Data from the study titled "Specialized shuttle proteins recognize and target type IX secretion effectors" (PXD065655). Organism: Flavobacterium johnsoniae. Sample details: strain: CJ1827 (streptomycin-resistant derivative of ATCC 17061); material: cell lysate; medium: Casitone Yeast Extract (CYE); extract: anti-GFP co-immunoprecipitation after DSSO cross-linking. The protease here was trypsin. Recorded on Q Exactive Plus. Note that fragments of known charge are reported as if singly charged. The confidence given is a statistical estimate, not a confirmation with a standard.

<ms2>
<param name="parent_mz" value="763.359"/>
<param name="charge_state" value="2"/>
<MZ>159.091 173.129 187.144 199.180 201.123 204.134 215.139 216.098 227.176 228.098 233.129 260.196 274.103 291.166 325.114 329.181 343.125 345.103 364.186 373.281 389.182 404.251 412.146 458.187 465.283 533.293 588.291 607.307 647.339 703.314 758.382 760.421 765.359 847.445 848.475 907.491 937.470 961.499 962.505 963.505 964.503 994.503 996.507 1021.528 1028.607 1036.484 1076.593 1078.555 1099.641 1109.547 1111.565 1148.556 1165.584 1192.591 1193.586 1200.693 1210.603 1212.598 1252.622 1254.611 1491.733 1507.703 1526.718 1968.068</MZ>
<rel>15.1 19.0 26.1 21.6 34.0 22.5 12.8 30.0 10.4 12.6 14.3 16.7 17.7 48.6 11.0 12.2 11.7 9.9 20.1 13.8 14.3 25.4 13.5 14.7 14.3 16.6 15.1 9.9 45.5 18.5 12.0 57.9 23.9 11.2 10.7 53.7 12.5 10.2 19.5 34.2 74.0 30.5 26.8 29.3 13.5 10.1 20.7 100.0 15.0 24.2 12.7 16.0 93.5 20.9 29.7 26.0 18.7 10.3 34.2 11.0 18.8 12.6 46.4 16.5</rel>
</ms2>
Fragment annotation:
204.134	y2
274.103	b3
291.166	y3
343.125	b4-18
404.251	y4
533.293	y5
647.339	y6
760.421	y7
907.491	y8
1021.528	y9
1078.555	y10
1148.556	y11-17
1165.584	y11
1252.622	y12
Proposed peptide: (fo)-SGTSSGNFLNELSGK
Reliability: 0.45
Alternatives: SGT(fo)SSGNFLNELSGK [0.20]; S(fo)GTSSGNFLNELSGK [0.20]
Organism: Flavobacterium johnsoniae | Observed mass: 1524.703 Da